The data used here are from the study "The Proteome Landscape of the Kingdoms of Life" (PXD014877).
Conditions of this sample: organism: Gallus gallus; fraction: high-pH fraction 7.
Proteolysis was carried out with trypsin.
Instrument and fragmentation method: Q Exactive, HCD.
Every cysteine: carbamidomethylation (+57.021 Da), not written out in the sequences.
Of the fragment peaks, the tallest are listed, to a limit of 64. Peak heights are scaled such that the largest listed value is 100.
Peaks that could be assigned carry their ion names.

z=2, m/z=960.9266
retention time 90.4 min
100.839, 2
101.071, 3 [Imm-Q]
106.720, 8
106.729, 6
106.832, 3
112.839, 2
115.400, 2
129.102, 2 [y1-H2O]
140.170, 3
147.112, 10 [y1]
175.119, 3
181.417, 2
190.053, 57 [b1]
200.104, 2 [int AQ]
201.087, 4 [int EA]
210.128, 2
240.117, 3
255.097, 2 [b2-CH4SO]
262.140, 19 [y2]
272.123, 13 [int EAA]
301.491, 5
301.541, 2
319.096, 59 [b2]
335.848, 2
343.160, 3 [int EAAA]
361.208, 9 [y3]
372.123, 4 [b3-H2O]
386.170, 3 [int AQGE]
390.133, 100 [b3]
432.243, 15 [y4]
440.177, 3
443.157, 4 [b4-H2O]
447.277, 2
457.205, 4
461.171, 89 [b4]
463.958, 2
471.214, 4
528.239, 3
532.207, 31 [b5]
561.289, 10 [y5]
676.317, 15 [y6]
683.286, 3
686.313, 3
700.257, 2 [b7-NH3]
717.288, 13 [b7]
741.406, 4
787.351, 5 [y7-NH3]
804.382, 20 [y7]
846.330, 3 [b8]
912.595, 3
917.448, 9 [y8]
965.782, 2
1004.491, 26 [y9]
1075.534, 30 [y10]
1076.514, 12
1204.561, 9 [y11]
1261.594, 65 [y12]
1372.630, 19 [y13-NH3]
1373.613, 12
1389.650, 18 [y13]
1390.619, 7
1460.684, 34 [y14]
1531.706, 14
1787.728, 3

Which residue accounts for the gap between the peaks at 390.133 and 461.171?
The interval measures 71.038 and matches alanine (A), residue mass 71.037.

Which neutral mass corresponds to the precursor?
From (m/z − 1.00728) × 2 we get 1919.839 Da.

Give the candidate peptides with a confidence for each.
[Acetyl]-M[Oxidation]EAAAQGEASIQDEAVDK
Confidence in the match: 99%
Alternatives: none

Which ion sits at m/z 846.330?
m/z 846.330 represents b8, namely the first 8 residues (MEAAAQGE), charge 1+.